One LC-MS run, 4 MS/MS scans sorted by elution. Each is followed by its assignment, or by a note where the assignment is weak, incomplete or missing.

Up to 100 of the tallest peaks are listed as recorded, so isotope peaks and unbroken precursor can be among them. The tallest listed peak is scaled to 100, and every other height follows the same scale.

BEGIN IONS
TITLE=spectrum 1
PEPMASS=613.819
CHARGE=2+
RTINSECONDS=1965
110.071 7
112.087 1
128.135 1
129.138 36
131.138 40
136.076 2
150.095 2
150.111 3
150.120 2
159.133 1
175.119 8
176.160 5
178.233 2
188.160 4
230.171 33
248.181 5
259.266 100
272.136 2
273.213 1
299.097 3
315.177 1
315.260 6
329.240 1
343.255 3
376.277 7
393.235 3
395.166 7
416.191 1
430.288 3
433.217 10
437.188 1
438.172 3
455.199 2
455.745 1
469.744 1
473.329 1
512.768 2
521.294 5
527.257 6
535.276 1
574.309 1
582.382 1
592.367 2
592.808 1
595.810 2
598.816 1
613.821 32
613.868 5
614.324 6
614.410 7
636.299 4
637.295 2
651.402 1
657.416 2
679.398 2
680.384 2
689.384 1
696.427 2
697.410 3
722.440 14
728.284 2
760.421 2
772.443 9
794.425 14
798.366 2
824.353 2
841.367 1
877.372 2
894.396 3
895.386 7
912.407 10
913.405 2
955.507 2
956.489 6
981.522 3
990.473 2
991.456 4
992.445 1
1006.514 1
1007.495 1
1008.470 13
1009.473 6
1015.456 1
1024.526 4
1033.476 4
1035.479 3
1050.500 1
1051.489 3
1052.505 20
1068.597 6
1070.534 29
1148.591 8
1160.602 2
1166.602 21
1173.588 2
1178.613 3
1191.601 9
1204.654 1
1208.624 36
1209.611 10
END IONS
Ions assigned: 112.09 [Imm-R-NH3], 128.14 [tag reporter], 129.14 [tag reporter], 131.14 [tag reporter], 175.12 [y1], 230.17 [whole tag], 272.14 [y2-NH3], 315.26 [a1], 343.26 [b1], 416.19 [y4-NH3], 430.29 [b2], 433.22 [y4], 613.82 [prec(2+)], 614.32 [prec(2+)+i], 657.42 [b4], 794.43 [b5]
Peptide call: [TMT6plex]-ISLNDGSNR plus a sodium ion in place of a proton (+21.982 Da), site not determined (weak)

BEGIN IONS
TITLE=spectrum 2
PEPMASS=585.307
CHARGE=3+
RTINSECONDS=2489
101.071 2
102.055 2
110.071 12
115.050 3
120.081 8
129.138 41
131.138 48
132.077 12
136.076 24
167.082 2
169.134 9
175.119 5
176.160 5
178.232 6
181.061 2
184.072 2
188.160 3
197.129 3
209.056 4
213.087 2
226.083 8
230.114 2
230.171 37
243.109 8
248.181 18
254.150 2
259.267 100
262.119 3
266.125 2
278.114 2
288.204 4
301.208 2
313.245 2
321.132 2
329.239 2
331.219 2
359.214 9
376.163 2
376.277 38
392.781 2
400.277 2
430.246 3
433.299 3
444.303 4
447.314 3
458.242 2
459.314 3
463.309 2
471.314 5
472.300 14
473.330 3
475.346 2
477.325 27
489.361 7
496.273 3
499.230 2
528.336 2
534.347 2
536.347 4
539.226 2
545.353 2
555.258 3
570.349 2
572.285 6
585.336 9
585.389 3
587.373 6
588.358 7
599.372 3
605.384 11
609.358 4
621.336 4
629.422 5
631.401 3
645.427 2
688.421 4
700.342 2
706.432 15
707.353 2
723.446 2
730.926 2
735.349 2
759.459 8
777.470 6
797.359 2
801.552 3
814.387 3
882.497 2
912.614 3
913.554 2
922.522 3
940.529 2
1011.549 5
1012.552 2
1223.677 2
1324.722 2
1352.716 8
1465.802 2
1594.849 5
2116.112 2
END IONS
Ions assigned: 101.07 [Imm-Q], 120.08 [Imm-F], 129.14 [tag reporter], 131.14 [tag reporter], 136.08 [Imm-Y], 226.08 [b2-NH3], 230.17 [whole tag], 243.11 [b2], 254.15 [int(PVG)], 262.12 [int(GGF)], 376.16 [int(GGFN)], 376.28 [y1], 458.24 [int(PVGGF)], 459.31 [y2-H2O], 477.33 [y2], 572.29 [int(PVGGFN)], 587.37 [y3-H2O], 588.36 [y3-NH3], 605.38 [y3], 688.42 [y4-H2O], 700.34 [b7], 706.43 [y4], 759.46 [y5-H2O], 777.47 [y5], 797.36 [b8-NH3], 814.39 [b8], 922.52 [y6-H2O], 940.53 [y6]
Peptide call: NQPVGGFNYATQTK[TMT6plex] (very strong)
Cleavages seen: 8 of 13
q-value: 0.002
Protein's organism: Bacillus subtilis

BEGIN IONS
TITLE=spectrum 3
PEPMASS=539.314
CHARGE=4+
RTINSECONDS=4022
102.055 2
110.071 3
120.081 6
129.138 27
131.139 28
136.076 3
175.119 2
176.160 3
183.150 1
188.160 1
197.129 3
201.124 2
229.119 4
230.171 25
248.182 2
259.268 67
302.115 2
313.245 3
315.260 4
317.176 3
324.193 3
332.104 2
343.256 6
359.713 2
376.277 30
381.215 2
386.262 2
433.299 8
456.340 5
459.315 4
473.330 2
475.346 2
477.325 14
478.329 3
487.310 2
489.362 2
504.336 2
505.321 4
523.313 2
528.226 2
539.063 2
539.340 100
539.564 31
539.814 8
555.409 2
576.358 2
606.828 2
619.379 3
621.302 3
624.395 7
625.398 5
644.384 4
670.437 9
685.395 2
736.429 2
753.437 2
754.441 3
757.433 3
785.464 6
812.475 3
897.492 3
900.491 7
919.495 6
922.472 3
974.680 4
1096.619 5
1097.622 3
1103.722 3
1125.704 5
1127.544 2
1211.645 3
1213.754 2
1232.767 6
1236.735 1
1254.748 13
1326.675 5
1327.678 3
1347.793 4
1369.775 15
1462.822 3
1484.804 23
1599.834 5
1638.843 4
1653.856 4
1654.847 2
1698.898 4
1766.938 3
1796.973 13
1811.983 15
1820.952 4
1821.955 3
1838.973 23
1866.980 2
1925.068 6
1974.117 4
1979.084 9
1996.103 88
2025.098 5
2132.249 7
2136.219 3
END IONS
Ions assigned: 102.06 [Imm-E], 129.14 [tag reporter], 131.14 [tag reporter], 230.17 [whole tag], 315.26 [a1], 343.26 [b1], 376.28 [y1], 456.34 [b2], 487.31 [y2-NH3], 504.34 [y2], 555.41 [b3], 670.44 [b4], 685.40 [y7(2+)], 785.46 [b5], 897.49 [y11-H2O(2+)], 900.49 [b6], 974.68 [y4], 1125.70 [y5], 1236.74 [y6-H2O], 1254.75 [y6], 1369.78 [y7], 1484.80 [y8], 1599.83 [y9], 1698.90 [y10], 1811.98 [y11]
Peptide call: [TMT6plex]-ILVDDDEELK[TMT6plex]QK[TMT6plex] and a sodium ion in place of a proton (+21.982 Da), position not fixed by the fragments (strong)
Protein's organism: Bacillus subtilis

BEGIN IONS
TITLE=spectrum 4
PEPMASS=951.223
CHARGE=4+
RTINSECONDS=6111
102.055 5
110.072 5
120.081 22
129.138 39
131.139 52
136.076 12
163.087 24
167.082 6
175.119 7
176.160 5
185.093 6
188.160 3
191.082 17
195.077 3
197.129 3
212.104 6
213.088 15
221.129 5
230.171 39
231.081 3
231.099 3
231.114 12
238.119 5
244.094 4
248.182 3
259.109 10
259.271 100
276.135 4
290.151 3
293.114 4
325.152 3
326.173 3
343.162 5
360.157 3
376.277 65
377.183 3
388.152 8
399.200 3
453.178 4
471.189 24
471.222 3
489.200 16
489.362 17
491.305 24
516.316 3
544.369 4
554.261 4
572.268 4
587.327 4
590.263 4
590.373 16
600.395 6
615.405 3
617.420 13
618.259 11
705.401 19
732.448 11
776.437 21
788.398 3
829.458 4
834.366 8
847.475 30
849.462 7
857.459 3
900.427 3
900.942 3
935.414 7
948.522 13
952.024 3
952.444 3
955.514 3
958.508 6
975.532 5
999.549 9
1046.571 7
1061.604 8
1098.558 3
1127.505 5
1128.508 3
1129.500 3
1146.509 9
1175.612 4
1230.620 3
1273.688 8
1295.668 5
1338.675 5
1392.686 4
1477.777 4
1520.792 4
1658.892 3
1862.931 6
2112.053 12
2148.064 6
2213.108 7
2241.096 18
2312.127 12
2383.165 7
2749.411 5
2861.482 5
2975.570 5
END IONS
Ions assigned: 102.06 [Imm-E], 120.08 [Imm-F], 129.14 [tag reporter], 131.14 [tag reporter], 136.08 [Imm-Y], 230.17 [whole tag], 376.28 [y1], 491.31 [y2], 590.37 [y3], 705.40 [y4], 776.44 [y5], 829.46 [y6-H2O], 847.48 [y6], 958.51 [y7-NH3], 975.53 [y7], 1046.57 [y8], 1175.61 [y9], 1338.68 [y10]
Peptide call: [TMT6plex]-PSASGETFDTPNPATGETLM[Oxidation]TLYEAQAADVDK[TMT6plex] (strong)
Cleavages seen: 10 of 31
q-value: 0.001
Protein's organism: Bacillus subtilis

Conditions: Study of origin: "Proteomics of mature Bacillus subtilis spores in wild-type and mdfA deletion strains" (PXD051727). The sample is from Bacillus subtilis PY79. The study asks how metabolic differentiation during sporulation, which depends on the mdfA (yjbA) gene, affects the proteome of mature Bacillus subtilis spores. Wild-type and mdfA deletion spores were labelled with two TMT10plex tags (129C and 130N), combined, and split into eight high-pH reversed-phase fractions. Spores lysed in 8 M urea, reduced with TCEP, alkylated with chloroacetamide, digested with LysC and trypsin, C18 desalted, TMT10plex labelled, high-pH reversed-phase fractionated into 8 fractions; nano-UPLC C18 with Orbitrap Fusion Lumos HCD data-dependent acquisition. Sample details: strain: PY79; material: mature spores; extract: high pH reversed-phase peptide fraction; fraction: 3. Proteolytic enzyme: trypsin.